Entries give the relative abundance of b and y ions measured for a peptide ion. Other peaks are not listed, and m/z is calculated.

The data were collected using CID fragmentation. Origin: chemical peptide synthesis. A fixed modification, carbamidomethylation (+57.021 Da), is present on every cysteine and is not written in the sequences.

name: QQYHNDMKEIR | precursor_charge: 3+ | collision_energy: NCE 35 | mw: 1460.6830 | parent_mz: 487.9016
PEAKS
175.12 : 28 = y1
209.13 : 2 = y3²⁺
257.12 : 11 = b2
273.17 : 32 = y4²⁺
279.13 : 1 = b4²⁺
288.20 : 300 = y2
336.15 : 2 = b5²⁺
338.69 : 999 = y5²⁺
393.66 : 11 = b6²⁺
396.21 : 11 = y6²⁺
417.25 : 143 = y3
453.23 : 131 = y7²⁺
459.18 : 11 = b7²⁺
521.76 : 71 = y8²⁺
545.34 : 78 = y4
557.25 : 7 = b4
587.75 : 62 = b9²⁺
603.29 : 179 = y9²⁺
644.29 : 34 = b10²⁺
671.29 : 9 = b5
676.38 : 41 = y5
786.32 : 65 = b6
791.41 : 10 = y6
905.45 : 4 = y7
917.36 : 7 = b7
1042.51 : 1 = y8
1045.45 : 1 = b8
1174.49 : 3 = b9

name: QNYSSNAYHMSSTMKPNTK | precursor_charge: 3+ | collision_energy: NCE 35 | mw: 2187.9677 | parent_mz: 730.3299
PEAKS
230.13 : 8 = y4²⁺
243.11 : 29 = b2
248.16 : 7 = y2
294.18 : 5 = y5²⁺
362.20 : 10 = y3
406.17 : 29 = b3
410.22 : 15 = y7²⁺
453.74 : 34 = y8²⁺
459.26 : 151 = y4
493.20 : 6 = b4
497.26 : 44 = y9²⁺
533.22 : 9 = b9²⁺
562.78 : 85 = y10²⁺
580.24 : 26 = b5
587.35 : 67 = y5
631.30 : 190 = y11²⁺
642.26 : 24 = b11²⁺
685.78 : 51 = b12²⁺
694.28 : 202 = b6
712.84 : 999 = y12²⁺
718.39 : 986 = y6
748.36 : 186 = y13²⁺
765.32 : 8 = b7
801.82 : 11 = b14²⁺
805.38 : 191 = y14²⁺
819.44 : 42 = y7
848.89 : 350 = y15²⁺
865.87 : 21 = b15²⁺
892.41 : 403 = y16²⁺
906.47 : 76 = y8
928.38 : 10 = b8
993.50 : 97 = y9
1021.94 : 37 = b18²⁺
1030.96 : 25 = y18²⁺
1065.44 : 1 = b9
1124.54 : 38 = y10
1196.48 : 2 = b10
1261.60 : 8 = y11
1424.67 : 1 = y12
1495.70 : 1 = y13
1602.63 : 4 = b14

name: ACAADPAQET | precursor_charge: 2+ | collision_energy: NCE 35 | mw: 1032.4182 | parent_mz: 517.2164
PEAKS
232.08 : 245 = b2
249.11 : 188 = y2
303.11 : 287 = b3
374.15 : 275 = b4
448.20 : 100 = y4
489.18 : 999 = b5
545.26 : 422 = y5
586.23 : 42 = b6
657.27 : 140 = b7
660.28 : 254 = y6
731.32 : 105 = y7
785.32 : 485 = b8
802.36 : 185 = y8
914.37 : 98 = b9

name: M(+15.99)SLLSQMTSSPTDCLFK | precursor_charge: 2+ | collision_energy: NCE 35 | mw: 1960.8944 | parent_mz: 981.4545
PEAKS
294.18 : 23 = y2
348.16 : 89 = b3
407.27 : 30 = y3
461.24 : 82 = b4
484.23 : 12 = y8²⁺
548.27 : 22 = b5
567.30 : 132 = y4
578.27 : 7 = y10²⁺
643.79 : 17 = y11²⁺
676.33 : 101 = b6
682.32 : 64 = y5
707.82 : 24 = y12²⁺
783.37 : 27 = y6
807.37 : 215 = b7
864.42 : 68 = y15²⁺
880.42 : 999 = y7
908.42 : 155 = b8
967.46 : 599 = y8
995.45 : 58 = b9
1054.49 : 432 = y9
1082.49 : 153 = b10
1155.54 : 562 = y10
1179.54 : 2 = b11
1280.59 : 21 = b12
1286.58 : 336 = y11
1395.61 : 91 = b13
1414.63 : 142 = y12
1501.67 : 355 = y13
1555.64 : 7 = b14
1614.75 : 105 = y14
1668.73 : 67 = b15
1727.83 : 7 = y15
1814.87 : 4 = y16
1815.80 : 80 = b16

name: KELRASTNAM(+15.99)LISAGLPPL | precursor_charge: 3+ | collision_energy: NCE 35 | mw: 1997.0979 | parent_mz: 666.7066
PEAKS
186.12 : 1 = b3²⁺
229.15 : 46 = y2
258.14 : 1 = b2
264.17 : 1 = b4²⁺
326.21 : 214 = y3
343.20 : 2 = b6²⁺
371.23 : 5 = b3
439.29 : 4 = y4
450.75 : 2 = b8²⁺
486.27 : 15 = b9²⁺
496.31 : 5 = y5
527.33 : 9 = b4
567.35 : 16 = y6
598.37 : 21 = b5
616.33 : 11 = b11²⁺
685.40 : 20 = b6
716.38 : 7 = b13²⁺
751.90 : 8 = b14²⁺
767.47 : 4 = y8
780.41 : 22 = b15²⁺
786.45 : 22 = b7
814.45 : 4 = y16²⁺
836.96 : 999 = b16²⁺
870.99 : 18 = y17²⁺
880.55 : 3 = y9
885.48 : 133 = b17²⁺
900.49 : 3 = b8
934.01 : 61 = b18²⁺
935.51 : 43 = y18²⁺
971.53 : 9 = b9
1027.59 : 2 = y10
1098.62 : 9 = y11
1118.56 : 2 = b10
1212.67 : 1 = y12
1231.65 : 1 = b11
1313.71 : 1 = y13
1344.73 : 1 = b12
1431.76 : 1 = b13
1471.78 : 1 = y15
1559.82 : 1 = b15

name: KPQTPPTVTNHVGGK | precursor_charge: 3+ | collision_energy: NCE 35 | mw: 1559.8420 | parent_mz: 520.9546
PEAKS
147.11 : 2 = y1
204.13 : 25 = y2
226.15 : 90 = b2
228.13 : 6 = b4²⁺
249.15 : 30 = y5²⁺
261.16 : 191 = y3
276.66 : 34 = b5²⁺
306.17 : 62 = y6²⁺
325.19 : 41 = b6²⁺
354.21 : 53 = b3
356.69 : 385 = y7²⁺
360.22 : 193 = y4
375.71 : 56 = b7²⁺
406.22 : 238 = y8²⁺
425.25 : 71 = b8²⁺
455.26 : 158 = b4
475.77 : 141 = b9²⁺
497.28 : 254 = y5
505.27 : 48 = y10²⁺
532.79 : 6 = b10²⁺
552.31 : 79 = b5
553.80 : 220 = y11²⁺
601.32 : 238 = b11²⁺
604.33 : 189 = y12²⁺
611.33 : 412 = y6
649.37 : 12 = b6
650.85 : 227 = b12²⁺
668.35 : 32 = y13²⁺
679.36 : 130 = b13²⁺
707.88 : 435 = b14²⁺
712.37 : 999 = y7
716.88 : 815 = y14²⁺
750.41 : 379 = b7
811.44 : 205 = y8
849.48 : 215 = b8
912.49 : 64 = y9
950.53 : 25 = b9
1009.54 : 34 = y10
1064.57 : 36 = b10
1106.60 : 60 = y11
1207.64 : 22 = y12